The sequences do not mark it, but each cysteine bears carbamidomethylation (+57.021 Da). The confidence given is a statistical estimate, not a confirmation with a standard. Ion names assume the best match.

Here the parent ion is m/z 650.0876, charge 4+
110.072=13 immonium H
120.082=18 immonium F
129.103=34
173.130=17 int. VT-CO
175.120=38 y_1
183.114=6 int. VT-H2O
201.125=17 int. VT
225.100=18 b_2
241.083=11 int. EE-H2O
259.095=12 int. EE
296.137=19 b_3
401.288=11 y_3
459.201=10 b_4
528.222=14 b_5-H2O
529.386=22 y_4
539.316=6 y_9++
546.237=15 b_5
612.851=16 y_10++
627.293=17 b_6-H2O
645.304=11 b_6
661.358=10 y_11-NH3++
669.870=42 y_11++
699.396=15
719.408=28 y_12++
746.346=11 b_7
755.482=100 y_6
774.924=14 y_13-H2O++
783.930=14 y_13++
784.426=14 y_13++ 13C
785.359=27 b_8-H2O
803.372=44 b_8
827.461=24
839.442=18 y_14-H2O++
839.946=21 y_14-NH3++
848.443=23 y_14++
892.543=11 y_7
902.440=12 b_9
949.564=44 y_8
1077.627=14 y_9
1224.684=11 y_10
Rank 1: SHAYSVTGVEEVNFQGHPEKLIR (confidence 0.99)
Mass error: +6.9 ppm
Backbone bonds with an ion: 19 of 22
Species: Homo sapiens
Order not fixed by the main ion series: S1-H2, P18-E19

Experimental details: Organism: Homo sapiens. The proteins had been digested by trypsin. Fragmentation was done with HCD.